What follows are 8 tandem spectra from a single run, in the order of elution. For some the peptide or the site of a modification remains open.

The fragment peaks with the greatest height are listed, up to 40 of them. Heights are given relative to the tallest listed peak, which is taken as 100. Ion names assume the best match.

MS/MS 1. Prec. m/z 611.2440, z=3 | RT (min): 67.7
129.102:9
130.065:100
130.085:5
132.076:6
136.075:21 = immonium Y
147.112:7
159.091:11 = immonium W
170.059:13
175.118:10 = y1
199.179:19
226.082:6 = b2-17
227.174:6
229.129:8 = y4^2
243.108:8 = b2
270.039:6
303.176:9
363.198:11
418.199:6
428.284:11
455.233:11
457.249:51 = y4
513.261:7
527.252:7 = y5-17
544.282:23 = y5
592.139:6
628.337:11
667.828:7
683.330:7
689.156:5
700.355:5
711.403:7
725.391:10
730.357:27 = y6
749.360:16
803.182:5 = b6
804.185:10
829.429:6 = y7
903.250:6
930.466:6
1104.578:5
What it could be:
1. NQYDNDVTVWSPQGR, carrying an iron(III) ion in place of three protons (+52.911 Da) at an undetermined site	90%

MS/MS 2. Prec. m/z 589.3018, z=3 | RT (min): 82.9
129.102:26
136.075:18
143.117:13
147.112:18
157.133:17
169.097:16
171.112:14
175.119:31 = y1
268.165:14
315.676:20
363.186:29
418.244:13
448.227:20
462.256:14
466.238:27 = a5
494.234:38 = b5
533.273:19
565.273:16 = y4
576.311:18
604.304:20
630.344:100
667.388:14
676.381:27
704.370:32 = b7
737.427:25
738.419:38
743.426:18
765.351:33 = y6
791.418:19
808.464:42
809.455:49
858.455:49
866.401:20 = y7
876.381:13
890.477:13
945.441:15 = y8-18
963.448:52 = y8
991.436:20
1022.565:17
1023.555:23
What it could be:
1. [Formyl]-HGGTIPIVPTAEFQDR	30%
2. HGGT[Formyl]IPIVPTAEFQDR	5%
Too few site-determining ions to place the modification firmly.

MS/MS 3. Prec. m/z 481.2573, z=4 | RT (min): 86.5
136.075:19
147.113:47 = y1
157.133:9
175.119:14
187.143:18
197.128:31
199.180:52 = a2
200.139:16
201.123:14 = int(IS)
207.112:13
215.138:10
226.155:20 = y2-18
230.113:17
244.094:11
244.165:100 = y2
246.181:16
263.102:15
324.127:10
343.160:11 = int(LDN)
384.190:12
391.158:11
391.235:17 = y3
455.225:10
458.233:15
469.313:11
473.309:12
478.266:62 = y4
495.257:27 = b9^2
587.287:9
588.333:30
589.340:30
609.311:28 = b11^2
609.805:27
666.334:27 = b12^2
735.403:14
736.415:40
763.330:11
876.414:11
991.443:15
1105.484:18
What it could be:
1. IIDKN[Ammonia-loss]GIHDLDNISFPK	35%

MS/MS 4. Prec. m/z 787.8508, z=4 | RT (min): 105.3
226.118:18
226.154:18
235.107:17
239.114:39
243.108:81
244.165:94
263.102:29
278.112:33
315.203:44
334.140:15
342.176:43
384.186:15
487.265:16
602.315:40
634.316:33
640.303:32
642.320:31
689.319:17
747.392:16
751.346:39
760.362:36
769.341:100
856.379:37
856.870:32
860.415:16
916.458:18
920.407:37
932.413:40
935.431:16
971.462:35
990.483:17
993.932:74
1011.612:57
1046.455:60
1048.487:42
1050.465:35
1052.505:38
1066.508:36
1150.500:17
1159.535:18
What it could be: unknown

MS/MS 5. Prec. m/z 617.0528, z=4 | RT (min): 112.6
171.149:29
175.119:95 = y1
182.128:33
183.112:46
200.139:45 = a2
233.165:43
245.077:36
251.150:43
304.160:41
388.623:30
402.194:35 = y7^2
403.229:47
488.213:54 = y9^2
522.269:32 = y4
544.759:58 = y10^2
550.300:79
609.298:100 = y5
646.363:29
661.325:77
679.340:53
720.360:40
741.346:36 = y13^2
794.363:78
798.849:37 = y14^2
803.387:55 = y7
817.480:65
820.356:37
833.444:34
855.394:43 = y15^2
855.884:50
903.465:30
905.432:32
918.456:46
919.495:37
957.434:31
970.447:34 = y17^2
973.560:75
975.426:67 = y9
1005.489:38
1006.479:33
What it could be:
1. QVLGQMVIDEELLGDGHSYSPR, carrying a sodium ion in place of a proton (+21.982 Da) at an undetermined site	40%

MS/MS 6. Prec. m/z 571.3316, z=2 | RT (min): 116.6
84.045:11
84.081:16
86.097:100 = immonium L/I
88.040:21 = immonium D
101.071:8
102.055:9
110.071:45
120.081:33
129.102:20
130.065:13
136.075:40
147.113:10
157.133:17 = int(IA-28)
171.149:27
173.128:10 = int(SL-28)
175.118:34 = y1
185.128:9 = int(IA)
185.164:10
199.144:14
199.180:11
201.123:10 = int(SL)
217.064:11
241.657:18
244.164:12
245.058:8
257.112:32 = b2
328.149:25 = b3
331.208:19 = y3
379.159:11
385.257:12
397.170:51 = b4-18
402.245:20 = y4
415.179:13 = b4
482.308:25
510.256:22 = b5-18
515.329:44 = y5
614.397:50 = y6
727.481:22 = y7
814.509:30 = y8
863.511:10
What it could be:
1. [Formyl]-LDASLVIAGVR	90%

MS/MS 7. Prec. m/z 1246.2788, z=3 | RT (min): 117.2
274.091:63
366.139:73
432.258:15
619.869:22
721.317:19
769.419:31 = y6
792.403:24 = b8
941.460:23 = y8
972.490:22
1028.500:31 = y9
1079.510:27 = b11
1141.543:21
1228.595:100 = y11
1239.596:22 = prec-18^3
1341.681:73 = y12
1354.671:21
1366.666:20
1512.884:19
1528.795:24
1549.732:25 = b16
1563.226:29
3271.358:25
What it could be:
1. HVGDLGNVTADKDGVADVSIEDSVISLSGDHC[Propionamide]IIGR via the M+2 peak	60%

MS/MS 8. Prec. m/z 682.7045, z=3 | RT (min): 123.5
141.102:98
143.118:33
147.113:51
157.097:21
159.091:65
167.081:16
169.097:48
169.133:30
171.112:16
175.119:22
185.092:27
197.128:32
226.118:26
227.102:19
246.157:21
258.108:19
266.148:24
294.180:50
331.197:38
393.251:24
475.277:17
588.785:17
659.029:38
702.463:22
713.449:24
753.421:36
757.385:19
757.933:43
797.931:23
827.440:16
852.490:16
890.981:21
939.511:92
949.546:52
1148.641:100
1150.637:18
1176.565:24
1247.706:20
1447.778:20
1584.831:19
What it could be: unidentified

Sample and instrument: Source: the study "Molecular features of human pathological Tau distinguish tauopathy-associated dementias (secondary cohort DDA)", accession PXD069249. Sample origin: Homo sapiens. The sample: material: brain tissue, Brodmann area 39; extract: sarkosyl-insoluble fraction; clinical group: corticobasal degeneration. Proteins were cut into peptides with trypsin. The mass spectrometer used was Q Exactive HF, with HCD as the fragmentation method.